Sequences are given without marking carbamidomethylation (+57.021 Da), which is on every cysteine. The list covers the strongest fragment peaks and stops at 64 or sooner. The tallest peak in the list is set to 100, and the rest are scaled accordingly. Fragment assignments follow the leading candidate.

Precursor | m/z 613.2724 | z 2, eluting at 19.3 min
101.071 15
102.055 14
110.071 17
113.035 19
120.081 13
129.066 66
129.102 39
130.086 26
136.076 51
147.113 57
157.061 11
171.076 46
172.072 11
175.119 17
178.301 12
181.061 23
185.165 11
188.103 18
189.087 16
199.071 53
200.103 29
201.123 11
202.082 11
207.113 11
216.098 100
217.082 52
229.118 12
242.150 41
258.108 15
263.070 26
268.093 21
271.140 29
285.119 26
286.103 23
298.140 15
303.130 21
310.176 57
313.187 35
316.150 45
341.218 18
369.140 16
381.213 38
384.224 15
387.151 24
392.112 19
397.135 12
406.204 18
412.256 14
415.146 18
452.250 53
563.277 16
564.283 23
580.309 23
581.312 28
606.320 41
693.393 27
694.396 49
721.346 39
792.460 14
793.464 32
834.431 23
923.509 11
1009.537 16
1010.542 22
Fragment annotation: E immonium 102.06 | y1 175.12 | b2-CH4SO 199.07 | b2 263.07 | b3 392.11 | y4 406.20 | y6 606.32 | y7 721.35 | y8 834.43
ID: M[Oxidation]DEIDSIGSSR [very likely, 90%]
Formula: C47H80N14O22S; Theoretical neutral mass: 1224.5292 Da; Precursor error: +0.8 ppm; Matched intensity: 14%; Backbone bonds with an ion: 6 of 10; Species: Scylla paramamosain; Specificity: one end was not made by the enzyme

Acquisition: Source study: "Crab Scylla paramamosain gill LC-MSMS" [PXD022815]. The specimen is from Scylla paramamosain. The digestion used trypsin. Recorded with HCD fragmentation (instrument: Orbitrap Fusion Lumos).